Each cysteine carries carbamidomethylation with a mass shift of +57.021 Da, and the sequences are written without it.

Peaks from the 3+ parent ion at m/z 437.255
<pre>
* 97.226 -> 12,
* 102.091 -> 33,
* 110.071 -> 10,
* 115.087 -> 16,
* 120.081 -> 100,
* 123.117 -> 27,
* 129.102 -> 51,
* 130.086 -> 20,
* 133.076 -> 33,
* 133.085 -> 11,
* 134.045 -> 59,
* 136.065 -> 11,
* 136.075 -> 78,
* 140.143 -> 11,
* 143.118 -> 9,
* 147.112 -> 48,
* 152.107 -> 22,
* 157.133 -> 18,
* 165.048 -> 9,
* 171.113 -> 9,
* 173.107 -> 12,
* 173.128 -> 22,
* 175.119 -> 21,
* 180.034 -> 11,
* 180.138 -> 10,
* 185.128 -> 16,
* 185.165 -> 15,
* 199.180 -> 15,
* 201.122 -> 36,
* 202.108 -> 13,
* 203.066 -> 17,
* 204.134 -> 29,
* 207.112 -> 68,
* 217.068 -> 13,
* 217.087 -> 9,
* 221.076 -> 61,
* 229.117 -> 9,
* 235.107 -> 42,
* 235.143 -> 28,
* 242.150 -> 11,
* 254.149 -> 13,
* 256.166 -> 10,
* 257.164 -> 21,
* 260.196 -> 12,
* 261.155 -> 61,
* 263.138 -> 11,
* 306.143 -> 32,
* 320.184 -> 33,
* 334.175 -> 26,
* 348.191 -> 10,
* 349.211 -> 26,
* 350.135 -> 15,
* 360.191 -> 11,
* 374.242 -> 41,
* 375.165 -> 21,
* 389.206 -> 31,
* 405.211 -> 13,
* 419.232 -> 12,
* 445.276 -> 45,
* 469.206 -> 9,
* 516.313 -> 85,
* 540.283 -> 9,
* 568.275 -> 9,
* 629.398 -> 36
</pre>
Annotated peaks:
147.112 y1 +K
204.134 y2 +G
261.155 y3 +G
374.242 y4 +L
445.276 y5 +A
516.313 y6 +A
629.398 y7 +L
263.138 b2 +YV
334.175 b3 +A
405.211 b4 +A
568.275 b5 +Y
129.102 y1-H2O
130.086 y1-NH3
235.143 a2
540.283 a5
242.150 internal-VAA
256.166 internal-LAA
306.143 internal-AAY
348.191 internal-AYL
136.075 imm Y
Sequence: YVAAYLLAALGGK
Confidence in the match: confident, 99%
Modified residues: none
Chemical formula: C63H100N14O16
Calculated mass: 1308.7442 Da
Backbone bonds with an ion: 11 of 12
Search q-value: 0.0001
Neutral mass: 1308.743 Da

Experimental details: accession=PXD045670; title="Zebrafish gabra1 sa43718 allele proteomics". Sample organism: Danio rerio. Recorded for this sample: material: whole brain homogenate. Enzyme used for proteolysis: trypsin. The experiment used Q Exactive as its mass spectrometer.